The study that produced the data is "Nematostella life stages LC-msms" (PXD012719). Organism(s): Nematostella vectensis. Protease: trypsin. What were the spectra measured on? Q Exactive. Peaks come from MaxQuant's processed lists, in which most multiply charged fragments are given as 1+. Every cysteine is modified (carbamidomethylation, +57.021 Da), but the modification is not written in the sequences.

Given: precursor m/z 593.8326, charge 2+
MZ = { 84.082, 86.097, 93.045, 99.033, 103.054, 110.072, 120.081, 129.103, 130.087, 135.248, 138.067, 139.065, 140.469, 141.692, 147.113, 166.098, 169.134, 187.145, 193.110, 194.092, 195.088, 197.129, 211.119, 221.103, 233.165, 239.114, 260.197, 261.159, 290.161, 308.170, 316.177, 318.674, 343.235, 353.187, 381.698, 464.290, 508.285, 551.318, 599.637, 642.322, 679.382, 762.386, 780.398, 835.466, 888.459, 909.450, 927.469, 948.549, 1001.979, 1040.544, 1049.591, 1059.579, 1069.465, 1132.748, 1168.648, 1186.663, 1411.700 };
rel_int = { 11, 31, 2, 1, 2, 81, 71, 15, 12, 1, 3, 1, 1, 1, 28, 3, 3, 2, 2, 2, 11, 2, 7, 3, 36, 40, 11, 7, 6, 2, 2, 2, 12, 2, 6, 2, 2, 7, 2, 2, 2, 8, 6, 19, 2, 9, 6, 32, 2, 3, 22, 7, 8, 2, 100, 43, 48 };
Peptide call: HTLGVQSGFIK
ID confidence: 99%
Lower-ranked matches: none in contention
PTMs: none
Precursor mass error: +0.0 ppm
Bonds covered: 9 of 10
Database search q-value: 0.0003
Measured neutral mass: 1185.651 Da
Order not fixed by the main ion series: G4-V5
Fragment ions:
y1 147.11
y2 260.20
y4 464.29
y5 551.32
y6 679.38
y8 835.47
y9 948.55
y10 1049.59
b2 239.11
b5 508.29
b6^2 318.67
b8 780.40
b9 927.47
b10 1040.54
y1-H2O 129.10
y1-NH3 130.09
b2-H2O 221.10
b7-H2O^2 353.19
b8-H2O 762.39
b8-H2O^2 381.70
b9-H2O 909.45
a2 211.12
precursor 1186.66
int FI-CO 233.17
int FI 261.16
Imm-K-NH3 84.08
Imm-L/I 86.10
Imm-H 110.07
Imm-F 120.08